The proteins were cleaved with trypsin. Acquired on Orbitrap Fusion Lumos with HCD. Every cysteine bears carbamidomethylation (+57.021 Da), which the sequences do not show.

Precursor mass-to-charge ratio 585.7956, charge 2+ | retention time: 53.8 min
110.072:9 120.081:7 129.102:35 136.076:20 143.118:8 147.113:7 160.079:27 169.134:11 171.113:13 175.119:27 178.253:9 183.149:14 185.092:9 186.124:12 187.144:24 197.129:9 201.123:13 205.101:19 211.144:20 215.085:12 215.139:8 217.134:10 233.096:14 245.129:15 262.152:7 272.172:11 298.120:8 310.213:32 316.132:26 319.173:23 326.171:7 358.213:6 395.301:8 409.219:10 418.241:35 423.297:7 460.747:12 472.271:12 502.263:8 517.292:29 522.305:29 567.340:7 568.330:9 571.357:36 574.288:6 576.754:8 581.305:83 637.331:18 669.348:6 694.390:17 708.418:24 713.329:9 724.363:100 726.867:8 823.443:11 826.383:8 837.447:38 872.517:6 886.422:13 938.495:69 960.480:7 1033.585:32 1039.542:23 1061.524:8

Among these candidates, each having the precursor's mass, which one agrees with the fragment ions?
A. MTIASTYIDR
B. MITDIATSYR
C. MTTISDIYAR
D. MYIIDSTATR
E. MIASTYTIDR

Candidate C. Tally of matched b and y ions: 4 for A, 4 for B, 10 for C, 2 for D and 3 for E.

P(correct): 99%
Peak assignments:
- 724.363: y6
- 938.495: y8
- 837.447: y7
- 522.305: y4
- 175.119: y1
- 316.132: b3-H2O
- 1039.542: y9
- 319.173: y5²⁺
- 136.076: Imm-Y
- 205.101: a2
- 637.331: y5
- 233.096: b2
- 460.747: y8-H2O²⁺
- 215.085: b2-H2O
- 409.219: y3
Probably co-isolated: GKPFLTDSNTLYVGSR (3+), giving b2 186.124, y2 262.152, y4 418.241, y5 581.305, y6 694.390, b9 960.480, b10 1061.524